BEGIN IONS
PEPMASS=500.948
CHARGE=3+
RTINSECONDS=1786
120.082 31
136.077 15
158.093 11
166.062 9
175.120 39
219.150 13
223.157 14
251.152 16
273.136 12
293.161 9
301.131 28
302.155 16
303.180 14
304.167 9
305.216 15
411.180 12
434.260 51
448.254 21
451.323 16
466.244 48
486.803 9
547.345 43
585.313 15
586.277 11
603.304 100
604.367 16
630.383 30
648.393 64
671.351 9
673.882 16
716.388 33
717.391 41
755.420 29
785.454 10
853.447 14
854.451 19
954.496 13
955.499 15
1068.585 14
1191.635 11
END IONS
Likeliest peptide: (tmtpro)-EITHIHYQR (99%)
Elemental formula: C61[13C]7H106N18[15N]2O18
Calculated mass: 1499.8170 Da
Protein match: Contactin-1 (Cntn1, P12960)
Location: 552-560
Species: Mus musculus
Residues whose order the peaks leave open: none
Ions assigned: 136.077 imm(Y) | 158.093 y(1)-NH3 | 175.120 y(1) | 223.157 int. HI-CO | 251.152 int. HI | 273.136 int. HY-CO | 301.131 int. HY | 302.155 y(4)^2 | 303.180 y(2) | 305.216 whole tag | 434.260 b(1) | 466.244 y(3) | 547.345 b(2) | 586.277 y(4)-NH3 | 603.304 y(4) | 630.383 b(3)-H2O | 648.393 b(3) | 716.388 y(5) | 785.454 b(4) | 853.447 y(6) | 954.496 y(7) | 955.499 y(7) M+1

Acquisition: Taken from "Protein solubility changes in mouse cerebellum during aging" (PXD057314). The sample material stems from Mus musculus. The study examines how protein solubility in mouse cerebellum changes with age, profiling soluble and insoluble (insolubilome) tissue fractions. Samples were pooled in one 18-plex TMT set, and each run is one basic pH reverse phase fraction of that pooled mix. Experimental condition: run type: fraction series; material: cerebellum; fraction: 64. The protease used was trypsin. Fragmentation by HCD; spectra measured on Orbitrap Exploris 480.